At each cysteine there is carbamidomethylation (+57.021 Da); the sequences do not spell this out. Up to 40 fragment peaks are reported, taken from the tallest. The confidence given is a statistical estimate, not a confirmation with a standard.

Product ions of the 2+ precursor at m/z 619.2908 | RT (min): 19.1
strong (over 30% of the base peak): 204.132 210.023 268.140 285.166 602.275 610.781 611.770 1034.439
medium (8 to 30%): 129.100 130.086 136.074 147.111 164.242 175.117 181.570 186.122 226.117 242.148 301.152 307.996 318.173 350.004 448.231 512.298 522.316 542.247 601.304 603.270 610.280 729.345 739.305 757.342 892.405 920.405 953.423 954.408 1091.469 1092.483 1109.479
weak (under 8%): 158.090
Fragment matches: 610.781 = precursor-NH3++, 204.132 = y2, 268.140 = b2-NH3, 1034.439 = b8, 285.166 = b2, 920.405 = b7, 892.405 = a7, 129.100 = y1-H2O, 610.280 = precursor-H2O++, 147.111 = y1, 757.342 = b6, 318.173 = y3, 136.074 = Y immonium, 953.423 = y8, 301.152 = y3-NH3, 729.345 = a6, 1092.483 = y9-NH3, 130.086 = y1-NH3, 1091.469 = b9, 186.122 = y2-H2O, 542.247 = b4
Proposed sequence: QRPCQSYNGK (confidence 99%)
Modifications: only the fixed ones
Explained intensity: 62%
Cleavages seen: 6 of 9
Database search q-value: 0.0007
From protein: Tetraspanin-8 (TSPAN8, P19075)
Protein positions: 178-187
Neutral mass: 1236.567 Da

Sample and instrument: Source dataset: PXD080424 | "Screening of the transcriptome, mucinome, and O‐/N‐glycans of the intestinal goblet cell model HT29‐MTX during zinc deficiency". Species sampled: Homo sapiens. Protease: trypsin. Instrument: Orbitrap Eclipse, HCD.